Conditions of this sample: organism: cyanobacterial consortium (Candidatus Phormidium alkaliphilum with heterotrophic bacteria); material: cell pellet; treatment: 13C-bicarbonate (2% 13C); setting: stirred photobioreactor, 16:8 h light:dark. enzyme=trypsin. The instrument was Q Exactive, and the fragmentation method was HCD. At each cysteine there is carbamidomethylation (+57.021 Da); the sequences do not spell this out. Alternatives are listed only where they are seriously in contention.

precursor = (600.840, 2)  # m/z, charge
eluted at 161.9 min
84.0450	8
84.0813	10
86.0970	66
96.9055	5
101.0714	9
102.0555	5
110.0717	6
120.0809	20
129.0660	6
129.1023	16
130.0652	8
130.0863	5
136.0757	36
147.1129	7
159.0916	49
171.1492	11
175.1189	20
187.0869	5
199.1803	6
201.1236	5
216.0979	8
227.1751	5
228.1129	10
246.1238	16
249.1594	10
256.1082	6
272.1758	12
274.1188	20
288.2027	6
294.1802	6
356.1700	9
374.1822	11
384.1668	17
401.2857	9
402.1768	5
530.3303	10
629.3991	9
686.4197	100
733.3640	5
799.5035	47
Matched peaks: y1+ 175.12; y2+ 288.20; y3+ 401.29; y4+ 530.33; y5+ 629.40; y6+ 686.42; y7+ 799.50; b2+ 129.07; b3+ 216.10; b4+ 402.18; b4-H2O+ 384.17; a2+ 101.07; a4+ 374.18; LI-CO internal 199.18; LI internal 227.18; SW-CO internal 246.12; SW-H2O internal 256.11; SW internal 274.12; imm(E-H2O) 84.05; imm(L/I) 86.10; imm(E) 102.06; imm(W) 159.09
Interpretation: GASWLGVELIR
Match confidence: firm
Also possible: none in contention
Modifications: none | Formula: C55H89N15O15 | Calculated mass: 1199.6663 Da | Share of listed intensity explained: 70% | Bonds covered: 9 of 10 | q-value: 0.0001